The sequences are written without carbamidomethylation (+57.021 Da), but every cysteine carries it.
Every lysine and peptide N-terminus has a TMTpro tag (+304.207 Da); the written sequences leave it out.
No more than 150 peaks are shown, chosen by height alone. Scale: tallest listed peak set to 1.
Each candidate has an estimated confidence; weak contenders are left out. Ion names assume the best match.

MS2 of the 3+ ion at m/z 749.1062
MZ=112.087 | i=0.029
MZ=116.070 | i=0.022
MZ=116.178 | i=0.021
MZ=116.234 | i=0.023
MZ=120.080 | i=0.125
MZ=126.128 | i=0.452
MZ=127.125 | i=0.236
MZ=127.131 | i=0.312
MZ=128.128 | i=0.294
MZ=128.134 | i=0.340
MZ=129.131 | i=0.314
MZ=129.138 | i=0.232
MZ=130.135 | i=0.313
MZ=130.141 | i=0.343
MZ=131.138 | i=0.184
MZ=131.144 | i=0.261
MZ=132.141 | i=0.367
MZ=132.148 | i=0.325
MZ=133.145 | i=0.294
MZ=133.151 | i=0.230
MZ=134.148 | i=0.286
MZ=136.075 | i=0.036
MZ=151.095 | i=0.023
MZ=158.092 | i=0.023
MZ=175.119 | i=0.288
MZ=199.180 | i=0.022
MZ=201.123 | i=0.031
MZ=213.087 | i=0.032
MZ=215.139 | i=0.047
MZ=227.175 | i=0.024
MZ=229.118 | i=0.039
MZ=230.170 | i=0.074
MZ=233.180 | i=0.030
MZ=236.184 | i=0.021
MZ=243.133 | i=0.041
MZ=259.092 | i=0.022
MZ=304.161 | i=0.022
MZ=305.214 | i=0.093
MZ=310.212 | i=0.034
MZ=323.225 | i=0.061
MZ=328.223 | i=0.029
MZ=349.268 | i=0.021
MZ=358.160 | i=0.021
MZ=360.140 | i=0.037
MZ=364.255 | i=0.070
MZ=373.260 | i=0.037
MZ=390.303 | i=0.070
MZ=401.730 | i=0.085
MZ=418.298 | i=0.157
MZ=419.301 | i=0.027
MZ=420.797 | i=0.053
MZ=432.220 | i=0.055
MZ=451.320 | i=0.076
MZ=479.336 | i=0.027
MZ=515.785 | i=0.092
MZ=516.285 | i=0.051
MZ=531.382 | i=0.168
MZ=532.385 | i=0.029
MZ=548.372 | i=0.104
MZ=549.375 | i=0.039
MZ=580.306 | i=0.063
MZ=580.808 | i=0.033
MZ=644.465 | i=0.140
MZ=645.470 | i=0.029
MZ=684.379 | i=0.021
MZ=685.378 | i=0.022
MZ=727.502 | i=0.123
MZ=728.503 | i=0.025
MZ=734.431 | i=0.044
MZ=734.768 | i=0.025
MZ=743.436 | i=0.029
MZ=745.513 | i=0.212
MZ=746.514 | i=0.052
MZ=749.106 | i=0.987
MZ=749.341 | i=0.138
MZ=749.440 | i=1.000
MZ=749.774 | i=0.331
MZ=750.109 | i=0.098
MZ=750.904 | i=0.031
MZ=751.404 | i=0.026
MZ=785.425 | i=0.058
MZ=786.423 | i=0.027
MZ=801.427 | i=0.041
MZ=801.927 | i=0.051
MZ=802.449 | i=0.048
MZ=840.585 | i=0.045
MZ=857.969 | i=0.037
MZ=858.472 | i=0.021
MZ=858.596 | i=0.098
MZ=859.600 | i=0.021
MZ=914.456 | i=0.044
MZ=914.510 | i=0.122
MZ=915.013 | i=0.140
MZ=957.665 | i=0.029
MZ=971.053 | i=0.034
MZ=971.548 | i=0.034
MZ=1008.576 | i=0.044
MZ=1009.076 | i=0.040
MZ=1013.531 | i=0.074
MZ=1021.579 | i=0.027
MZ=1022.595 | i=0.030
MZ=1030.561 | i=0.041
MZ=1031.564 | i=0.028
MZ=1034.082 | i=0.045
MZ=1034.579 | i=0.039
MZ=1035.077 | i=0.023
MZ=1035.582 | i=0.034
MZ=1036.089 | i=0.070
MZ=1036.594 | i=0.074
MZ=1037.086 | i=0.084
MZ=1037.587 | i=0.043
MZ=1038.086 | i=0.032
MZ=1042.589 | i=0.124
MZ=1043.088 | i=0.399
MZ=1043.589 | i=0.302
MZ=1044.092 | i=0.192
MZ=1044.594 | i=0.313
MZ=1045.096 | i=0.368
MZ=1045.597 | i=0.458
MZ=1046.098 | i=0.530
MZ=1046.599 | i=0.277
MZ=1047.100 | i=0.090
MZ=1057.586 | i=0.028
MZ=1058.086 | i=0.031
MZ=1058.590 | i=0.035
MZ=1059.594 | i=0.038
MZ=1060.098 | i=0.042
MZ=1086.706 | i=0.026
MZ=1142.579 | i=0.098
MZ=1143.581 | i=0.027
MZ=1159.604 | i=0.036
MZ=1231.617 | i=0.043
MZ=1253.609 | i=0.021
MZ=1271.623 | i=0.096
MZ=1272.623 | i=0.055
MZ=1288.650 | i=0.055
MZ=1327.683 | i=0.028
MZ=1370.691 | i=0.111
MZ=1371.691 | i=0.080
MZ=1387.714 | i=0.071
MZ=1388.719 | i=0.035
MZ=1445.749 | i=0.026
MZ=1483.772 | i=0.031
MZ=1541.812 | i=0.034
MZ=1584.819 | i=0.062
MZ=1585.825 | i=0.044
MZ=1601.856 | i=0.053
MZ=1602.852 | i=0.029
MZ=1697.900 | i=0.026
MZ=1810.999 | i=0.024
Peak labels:
112.09 → imm R-NH3
126.13 → reporter ion
127.13 → reporter ion
127.13 → reporter ion
128.13 → reporter ion
128.13 → reporter ion
129.13 → reporter ion
129.14 → reporter ion
130.14 → reporter ion
130.14 → reporter ion
131.14 → reporter ion
131.14 → reporter ion
132.14 → reporter ion
132.15 → reporter ion
133.15 → reporter ion
133.15 → reporter ion
134.15 → reporter ion
158.09 → y1-NH3
175.12 → y1
199.18 → int(LI-CO)
201.12 → int(VE-CO)
215.14 → int(IT)
227.18 → int(LI)
229.12 → int(VE)
259.09 → int(EE)
304.16 → y2
305.21 → whole tag
310.21 → int(LIT-H2O)
328.22 → int(LIT)
358.16 → int(VEE)
390.30 → a1
401.73 → y6(2+)
418.30 → b1
419.30 → b1+i
432.22 → y3
515.79 → y8(2+)
516.29 → y8(2+)+i
531.38 → b2
532.39 → b2+i
580.31 → y9(2+)
580.81 → y9(2+)+i
644.47 → b3
645.47 → b3+i
684.38 → y5-NH3
727.50 → b4-H2O
728.50 → b4-H2O+i
743.44 → prec-NH3(3+)
745.51 → b4
746.51 → b4+i
749.11 → prec(3+)
749.44 → prec(3+)+i
749.77 → prec(3+)+2i
750.11 → prec(3+)+3i
750.90 → y12(2+)
751.40 → y12(2+)+i
785.43 → y6-NH3
786.42 → y6-NH3+i
801.43 → y13(2+)
801.93 → y13(2+)+i
802.45 → y6
840.59 → b5-H2O
857.97 → y14(2+)
858.47 → y14(2+)+i
858.60 → b5
859.60 → b5+i
914.51 → y15(2+)
915.01 → y15(2+)+i
957.67 → b6
1013.53 → y8-NH3
1030.56 → y8
1031.56 → y8+i
1086.71 → b7
1142.58 → y9-NH3
1143.58 → y9-NH3+i
1159.60 → y9
1271.62 → y10-NH3
1272.62 → y10-NH3+i
1288.65 → y10
1370.69 → y11-NH3
1371.69 → y11-NH3+i
1387.71 → y11
1388.72 → y11+i
1483.77 → y12-NH3
1584.82 → y13-NH3
1585.83 → y13-NH3+i
1601.86 → y13
1602.85 → y13+i
1697.90 → y14-NH3
1811.00 → y15-NH3
Peptide call: ILITIVEEVETLRQER, confident, 99%
Mods: only the fixed ones; Monoisotopic mass: 2244.3014 Da; Precursor error: -2.1 ppm; Intensity explained: 68%; Cleavages seen: 12 of 15; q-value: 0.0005; Protein: Plectin (PLEC, Q15149); Organism: Homo sapiens; Observed mass: 2244.297 Da; Order not shown by the fragments: V9-E10, T11-R13

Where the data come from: The sample originates from Homo sapiens. The proteins underwent trypsin digestion. The instrument in this experiment was Orbitrap Exploris 480; ions were fragmented by HCD.